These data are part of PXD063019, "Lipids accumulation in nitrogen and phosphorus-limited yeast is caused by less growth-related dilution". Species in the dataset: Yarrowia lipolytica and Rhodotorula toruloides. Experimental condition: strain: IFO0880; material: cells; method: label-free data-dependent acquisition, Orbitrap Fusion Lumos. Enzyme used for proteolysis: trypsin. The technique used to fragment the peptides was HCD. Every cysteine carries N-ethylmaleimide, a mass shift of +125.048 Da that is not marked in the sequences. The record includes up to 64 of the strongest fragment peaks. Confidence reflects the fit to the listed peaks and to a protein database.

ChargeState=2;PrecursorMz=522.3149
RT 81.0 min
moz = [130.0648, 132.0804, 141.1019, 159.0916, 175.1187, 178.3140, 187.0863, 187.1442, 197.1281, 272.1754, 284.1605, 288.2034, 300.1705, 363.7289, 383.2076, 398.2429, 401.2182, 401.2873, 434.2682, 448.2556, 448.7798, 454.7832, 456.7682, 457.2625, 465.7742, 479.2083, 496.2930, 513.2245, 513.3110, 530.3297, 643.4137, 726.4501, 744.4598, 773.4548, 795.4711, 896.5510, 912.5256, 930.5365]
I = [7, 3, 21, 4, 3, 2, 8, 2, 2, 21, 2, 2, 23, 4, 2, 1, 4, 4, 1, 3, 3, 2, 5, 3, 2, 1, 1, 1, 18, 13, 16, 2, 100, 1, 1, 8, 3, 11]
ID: LWTIELIR (99%)
Mods: none; Chemical formula: C50H82N12O12; Intensity explained: 78%; Bond coverage: 7 of 7; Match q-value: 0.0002
Explained peaks: 159.0916 is W immonium, 175.1187 is y1, 272.1754 is a2, 288.2034 is y2, 300.1705 is b2, 363.7289 is y6-H2O++, 383.2076 is b3-H2O, 401.2182 is b3, 401.2873 is y3, 456.7682 is y7-H2O++, 457.2625 is y7-NH3++, 465.7742 is y7++, 496.2930 is b4-H2O, 513.3110 is precursor-H2O++, 530.3297 is y4, 643.4137 is y5, 726.4501 is y6-H2O, 744.4598 is y6, 912.5256 is y7-H2O, 930.5365 is y7